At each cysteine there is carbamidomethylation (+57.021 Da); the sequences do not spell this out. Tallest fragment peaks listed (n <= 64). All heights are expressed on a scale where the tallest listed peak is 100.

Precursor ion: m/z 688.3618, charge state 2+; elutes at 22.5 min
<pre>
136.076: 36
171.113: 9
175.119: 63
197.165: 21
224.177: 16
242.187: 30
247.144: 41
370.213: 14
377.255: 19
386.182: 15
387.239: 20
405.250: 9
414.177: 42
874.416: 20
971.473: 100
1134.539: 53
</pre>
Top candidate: KIYPTVNCQPR
Conf.: fairly high, 90%
Mods: only the fixed ones | Error: +0.9 ppm | Explained intensity: 72% | Bond coverage: 4 of 10 | From protein: Thiol proteinase inhibitor (KNG1, A0A5F5PUE2) | Position in protein: 365-375 | Organism: Equus caballus | Observed mass: 1374.709 Da
Assigned peaks:
y1 +R	175.119
y7	874.416
y8 +P	971.473
y9 +Y	1134.539
b2 +KI	242.187
b3 +Y	405.250
b2-H2O	224.177
b3-H2O	387.239
a3	377.255
immonium Y	136.076

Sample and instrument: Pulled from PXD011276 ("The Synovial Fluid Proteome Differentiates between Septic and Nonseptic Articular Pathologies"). This one is from Equus caballus. Enzyme used for proteolysis: trypsin. Mass spectrometer used: Q Exactive.